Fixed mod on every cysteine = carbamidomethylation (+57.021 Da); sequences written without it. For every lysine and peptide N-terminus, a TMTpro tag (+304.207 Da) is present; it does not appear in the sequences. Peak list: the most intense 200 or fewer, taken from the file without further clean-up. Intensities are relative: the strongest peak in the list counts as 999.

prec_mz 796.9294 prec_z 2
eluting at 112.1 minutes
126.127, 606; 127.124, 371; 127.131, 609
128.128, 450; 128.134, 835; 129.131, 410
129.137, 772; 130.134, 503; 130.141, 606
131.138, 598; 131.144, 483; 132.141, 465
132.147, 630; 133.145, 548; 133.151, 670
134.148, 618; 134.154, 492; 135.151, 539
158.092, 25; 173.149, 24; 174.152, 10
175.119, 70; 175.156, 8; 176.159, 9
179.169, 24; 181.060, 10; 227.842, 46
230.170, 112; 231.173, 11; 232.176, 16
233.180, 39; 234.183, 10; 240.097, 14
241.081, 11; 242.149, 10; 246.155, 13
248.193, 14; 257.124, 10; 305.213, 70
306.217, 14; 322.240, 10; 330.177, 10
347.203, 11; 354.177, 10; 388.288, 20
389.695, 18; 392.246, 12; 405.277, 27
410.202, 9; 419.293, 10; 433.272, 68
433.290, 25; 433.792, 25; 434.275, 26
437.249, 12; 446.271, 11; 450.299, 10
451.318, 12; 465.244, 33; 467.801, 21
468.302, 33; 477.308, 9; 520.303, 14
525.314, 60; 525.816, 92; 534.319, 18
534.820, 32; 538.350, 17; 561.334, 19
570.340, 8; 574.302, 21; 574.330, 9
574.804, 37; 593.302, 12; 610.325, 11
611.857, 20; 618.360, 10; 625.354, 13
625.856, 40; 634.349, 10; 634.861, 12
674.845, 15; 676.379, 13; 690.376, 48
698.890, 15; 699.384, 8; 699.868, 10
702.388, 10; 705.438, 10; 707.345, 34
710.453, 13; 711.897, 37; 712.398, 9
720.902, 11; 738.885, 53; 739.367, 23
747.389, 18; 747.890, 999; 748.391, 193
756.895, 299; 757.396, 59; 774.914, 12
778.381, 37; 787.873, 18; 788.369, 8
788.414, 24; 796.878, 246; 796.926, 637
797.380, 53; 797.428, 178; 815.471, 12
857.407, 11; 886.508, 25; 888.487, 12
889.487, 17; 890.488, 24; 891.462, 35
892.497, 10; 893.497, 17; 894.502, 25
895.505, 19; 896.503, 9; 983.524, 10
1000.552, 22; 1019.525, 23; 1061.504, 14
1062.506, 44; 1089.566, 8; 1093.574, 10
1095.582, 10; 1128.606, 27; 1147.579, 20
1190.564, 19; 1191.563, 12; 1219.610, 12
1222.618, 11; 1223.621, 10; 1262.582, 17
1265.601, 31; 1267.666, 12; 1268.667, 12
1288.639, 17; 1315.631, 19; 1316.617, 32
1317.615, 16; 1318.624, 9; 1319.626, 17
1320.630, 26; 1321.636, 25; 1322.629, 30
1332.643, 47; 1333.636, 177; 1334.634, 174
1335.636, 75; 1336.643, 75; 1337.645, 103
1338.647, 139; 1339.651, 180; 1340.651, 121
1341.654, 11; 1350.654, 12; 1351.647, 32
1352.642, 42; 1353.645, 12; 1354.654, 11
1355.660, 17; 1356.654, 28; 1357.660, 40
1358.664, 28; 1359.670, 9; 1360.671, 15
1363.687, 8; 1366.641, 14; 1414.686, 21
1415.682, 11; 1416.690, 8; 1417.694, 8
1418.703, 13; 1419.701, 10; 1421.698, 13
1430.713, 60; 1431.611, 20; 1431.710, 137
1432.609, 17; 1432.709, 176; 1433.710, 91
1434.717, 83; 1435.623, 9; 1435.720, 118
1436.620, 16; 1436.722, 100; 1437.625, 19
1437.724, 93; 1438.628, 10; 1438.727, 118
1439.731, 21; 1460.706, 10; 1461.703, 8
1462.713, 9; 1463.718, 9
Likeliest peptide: CQNALQQVTAR 0.90
Theoretical neutral mass: 1591.8425 Da; Error: +1.1 ppm; Cleavages seen: 10 of 10; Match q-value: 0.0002; Organism: Homo sapiens
Labelled peaks: reporter = 126.127, reporter = 127.124, reporter = 127.131, reporter = 128.128, reporter = 128.134, reporter = 129.131, reporter = 129.137, reporter = 130.134, reporter = 130.141, reporter = 131.138, reporter = 131.144, reporter = 132.141, reporter = 132.147, reporter = 133.145, reporter = 133.151, reporter = 134.148, reporter = 134.154, reporter = 135.151, y1-NH3 = 158.092, y1 = 175.119, y2 = 246.155, whole tag = 305.213, whole tag iso1 = 306.217, y3-NH3 = 330.177, y3 = 347.203, a1 = 437.249, y4 = 446.271, b1 = 465.244, y5 = 574.330, b2 = 593.302, y6 = 702.388, b3 = 707.345, b4 = 778.381, parent-NH3 2+ = 788.414, parent 2+ = 796.926, parent 2+ iso1 = 797.428, y7 = 815.471, y8 = 886.508, b5 = 891.462, y9-NH3 = 983.524, y9 = 1000.552, b6 = 1019.525, y10 = 1128.606, b7 = 1147.579

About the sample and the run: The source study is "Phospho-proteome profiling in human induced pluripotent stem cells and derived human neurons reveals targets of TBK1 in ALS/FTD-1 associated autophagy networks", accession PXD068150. Sample source (organism): Homo sapiens. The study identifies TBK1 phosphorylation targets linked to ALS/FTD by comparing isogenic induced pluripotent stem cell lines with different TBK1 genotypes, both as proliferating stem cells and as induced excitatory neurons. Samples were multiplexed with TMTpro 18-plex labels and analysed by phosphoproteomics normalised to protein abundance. Conditions of this sample: method: TMTpro 18-plex, Orbitrap HCD MS2. The digesting enzyme was trypsin. The peptide ions were fragmented by HCD.